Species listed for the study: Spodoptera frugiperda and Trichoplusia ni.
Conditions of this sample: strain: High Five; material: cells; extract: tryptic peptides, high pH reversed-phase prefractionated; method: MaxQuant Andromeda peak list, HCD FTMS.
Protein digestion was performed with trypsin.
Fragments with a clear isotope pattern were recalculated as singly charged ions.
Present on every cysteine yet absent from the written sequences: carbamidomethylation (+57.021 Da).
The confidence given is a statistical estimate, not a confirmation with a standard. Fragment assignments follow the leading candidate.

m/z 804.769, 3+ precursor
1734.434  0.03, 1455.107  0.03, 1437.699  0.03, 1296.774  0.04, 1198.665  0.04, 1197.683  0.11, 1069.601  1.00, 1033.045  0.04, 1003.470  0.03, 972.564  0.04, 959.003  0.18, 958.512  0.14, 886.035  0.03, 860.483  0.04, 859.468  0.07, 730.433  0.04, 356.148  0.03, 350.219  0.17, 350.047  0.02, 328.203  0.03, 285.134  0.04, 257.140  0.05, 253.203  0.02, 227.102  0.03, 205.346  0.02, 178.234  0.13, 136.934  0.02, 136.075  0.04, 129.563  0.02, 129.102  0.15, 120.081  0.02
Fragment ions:
ion	m/z
y(7)	730.433
y(8) +E	859.468
y(9) +L	972.564
y(10) +P	1069.601
y(11) +K	1197.683
y(12) +V	1296.774
y(17)(2+)	958.512
b(3) +IVH	350.219
y(5)-NH3(2+)	257.140
internal PE	227.102
internal HF	285.134
internal PEE	356.148
F immonium	120.081
Y immonium	136.075
Candidate: IVHFPEEYTVKPLEVTNLAGR
Match confidence: 0.90
Mods: none
Molecular formula: C111H174N28O32
Share of listed intensity explained: 68%
Measured neutral mass: 2411.285 Da
Order not shown by the fragments: I1-H3, P5-T9, V15-R21